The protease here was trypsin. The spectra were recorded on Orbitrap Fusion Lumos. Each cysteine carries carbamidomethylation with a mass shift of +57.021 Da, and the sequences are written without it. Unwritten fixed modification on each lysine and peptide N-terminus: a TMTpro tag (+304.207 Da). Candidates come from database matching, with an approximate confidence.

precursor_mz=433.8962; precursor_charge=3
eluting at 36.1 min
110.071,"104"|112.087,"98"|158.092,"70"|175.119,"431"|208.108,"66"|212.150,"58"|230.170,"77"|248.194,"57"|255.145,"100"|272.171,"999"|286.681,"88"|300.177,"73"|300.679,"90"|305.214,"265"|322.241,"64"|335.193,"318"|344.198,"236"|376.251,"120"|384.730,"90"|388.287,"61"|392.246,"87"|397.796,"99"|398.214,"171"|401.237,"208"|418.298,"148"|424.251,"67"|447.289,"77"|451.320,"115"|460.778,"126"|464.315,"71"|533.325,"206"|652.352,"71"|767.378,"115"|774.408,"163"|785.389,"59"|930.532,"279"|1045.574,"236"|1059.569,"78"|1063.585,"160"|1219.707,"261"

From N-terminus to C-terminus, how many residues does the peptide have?
8 residues.

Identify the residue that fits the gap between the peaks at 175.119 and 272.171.
That is a gap of 97.052, so it matches proline (P) (residue mass 97.053).

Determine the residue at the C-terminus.
Arginine [R].

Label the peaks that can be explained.
y1+: 175.12
y2+: 272.17
b1+: 418.30
b2+: 533.33
b5++: 424.25
y1-NH3+: 158.09
y2-NH3+: 255.15
y6-H3PO4++: 335.19
b6-H3PO4+: 930.53
precursor-H3PO4+++: 401.24
imm(R-NH3): 112.09
whole tag: 305.21

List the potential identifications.
IDGTRT[+79.9663]PR 0.95

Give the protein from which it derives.
Upstream stimulatory factor 2 (Usf2, Q64705), residues 225 to 232.